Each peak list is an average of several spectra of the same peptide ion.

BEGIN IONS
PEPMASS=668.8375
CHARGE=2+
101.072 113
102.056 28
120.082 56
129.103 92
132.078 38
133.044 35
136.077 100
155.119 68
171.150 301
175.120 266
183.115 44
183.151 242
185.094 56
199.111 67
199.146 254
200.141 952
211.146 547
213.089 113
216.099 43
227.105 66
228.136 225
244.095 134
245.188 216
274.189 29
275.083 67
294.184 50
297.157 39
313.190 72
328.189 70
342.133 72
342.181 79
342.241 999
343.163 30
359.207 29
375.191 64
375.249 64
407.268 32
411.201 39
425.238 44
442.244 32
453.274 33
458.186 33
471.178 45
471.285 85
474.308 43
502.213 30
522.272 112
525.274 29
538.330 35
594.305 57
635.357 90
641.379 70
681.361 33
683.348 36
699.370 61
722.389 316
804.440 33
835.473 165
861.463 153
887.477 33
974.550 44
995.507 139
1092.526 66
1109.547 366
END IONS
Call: (cam)-GLNC(cam)LSLFAER (confidence 99%)
PTMs: carbamidomethylation on the N-terminus and carbamidomethylation on C4
Share of listed intensity explained: 37%
Source protein: Exopolyphosphatase (ppx, P0AFL6)
Protein positions: 65-75
Order not fixed by the main ion series: G1-L2, F8-E10
What each peak is: 102.056 immonium E | 120.082 immonium F | 133.044 immonium C(cam) | 175.120 y1 | 200.141 a2 | 228.136 b2 | 342.181 b3 | 502.213 b4 | 522.272 y4 | 635.357 y5 | 722.389 y6 | 835.473 y7 | 995.507 y8 | 1092.526 y9-NH3 | 1109.547 y9

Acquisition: The sample was taken from Escherichia coli. Fragmentation type: HCD.